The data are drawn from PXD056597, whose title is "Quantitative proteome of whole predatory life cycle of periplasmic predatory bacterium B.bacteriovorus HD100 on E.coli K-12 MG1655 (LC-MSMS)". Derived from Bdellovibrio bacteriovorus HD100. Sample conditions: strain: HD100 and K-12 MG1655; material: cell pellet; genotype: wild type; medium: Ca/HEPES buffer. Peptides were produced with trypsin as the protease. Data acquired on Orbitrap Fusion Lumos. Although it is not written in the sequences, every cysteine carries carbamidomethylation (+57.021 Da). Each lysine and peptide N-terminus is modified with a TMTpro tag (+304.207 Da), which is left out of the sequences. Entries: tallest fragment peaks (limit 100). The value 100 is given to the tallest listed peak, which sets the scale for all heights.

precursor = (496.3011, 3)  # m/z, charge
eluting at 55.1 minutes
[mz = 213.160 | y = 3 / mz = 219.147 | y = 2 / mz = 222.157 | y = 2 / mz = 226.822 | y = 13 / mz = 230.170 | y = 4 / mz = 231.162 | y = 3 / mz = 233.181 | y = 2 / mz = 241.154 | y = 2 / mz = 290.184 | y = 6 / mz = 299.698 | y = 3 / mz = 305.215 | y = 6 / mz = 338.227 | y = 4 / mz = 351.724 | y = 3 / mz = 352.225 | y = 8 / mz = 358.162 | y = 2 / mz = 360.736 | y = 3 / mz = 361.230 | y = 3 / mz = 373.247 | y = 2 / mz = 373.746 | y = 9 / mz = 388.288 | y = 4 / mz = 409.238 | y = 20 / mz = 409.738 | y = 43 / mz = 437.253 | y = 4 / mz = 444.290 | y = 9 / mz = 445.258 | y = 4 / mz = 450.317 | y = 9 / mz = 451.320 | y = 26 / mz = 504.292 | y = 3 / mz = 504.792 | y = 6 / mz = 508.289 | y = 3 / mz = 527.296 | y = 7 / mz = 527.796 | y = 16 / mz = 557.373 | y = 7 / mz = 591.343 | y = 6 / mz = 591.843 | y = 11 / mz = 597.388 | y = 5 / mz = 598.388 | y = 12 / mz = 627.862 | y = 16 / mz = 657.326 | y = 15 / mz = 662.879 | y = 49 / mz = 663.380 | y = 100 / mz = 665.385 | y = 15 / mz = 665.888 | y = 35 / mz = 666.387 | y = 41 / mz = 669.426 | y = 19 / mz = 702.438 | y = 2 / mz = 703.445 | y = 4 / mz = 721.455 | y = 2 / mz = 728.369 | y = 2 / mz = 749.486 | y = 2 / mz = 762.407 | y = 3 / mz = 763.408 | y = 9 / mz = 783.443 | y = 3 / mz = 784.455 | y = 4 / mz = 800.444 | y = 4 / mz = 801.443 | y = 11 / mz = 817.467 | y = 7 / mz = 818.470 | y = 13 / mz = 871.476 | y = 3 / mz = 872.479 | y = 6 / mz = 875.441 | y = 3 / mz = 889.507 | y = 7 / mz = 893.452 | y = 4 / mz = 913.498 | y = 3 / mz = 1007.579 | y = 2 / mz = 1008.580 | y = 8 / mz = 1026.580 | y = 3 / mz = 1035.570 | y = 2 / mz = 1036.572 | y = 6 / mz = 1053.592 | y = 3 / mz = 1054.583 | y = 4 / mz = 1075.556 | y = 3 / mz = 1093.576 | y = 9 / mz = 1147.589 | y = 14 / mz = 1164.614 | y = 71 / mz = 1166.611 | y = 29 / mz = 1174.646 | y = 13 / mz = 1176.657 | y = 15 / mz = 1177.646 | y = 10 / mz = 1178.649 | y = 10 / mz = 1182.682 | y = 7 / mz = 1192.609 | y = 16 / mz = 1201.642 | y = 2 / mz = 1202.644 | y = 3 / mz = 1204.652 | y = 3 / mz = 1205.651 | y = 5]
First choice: RIEDAFK (prob. 0.99)
Modified residues: only the fixed ones; Theoretical neutral mass: 1485.8801 Da; Precursor mass error: +0.9 ppm; Backbone bonds with an ion: 6 of 6; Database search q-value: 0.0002; Protein: Trigger factor (tig, Q6MH01); Organism: Bdellovibrio bacteriovorus; Precursor neutral mass: 1485.881 Da; Order not shown by the fragments: none
Fragment ions: b1²⁺ = 231.162 | y2²⁺ = 299.698 | tag ion = 305.215 | b3²⁺ = 352.225 | IED internal = 358.162 | b4²⁺ = 409.738 | b5²⁺ = 445.258 | y1 = 451.320 | y6-H2O²⁺ = 504.792 | b2-NH3 = 557.373 | y2 = 598.388 | y3 = 669.426 | b3 = 703.445 | y4 = 784.455 | b4-NH3 = 801.443 | b4 = 818.470 | b5-NH3 = 872.479 | b5 = 889.507 | y5 = 913.498 | a6 = 1008.580 | y6 = 1026.580 | b6 = 1036.572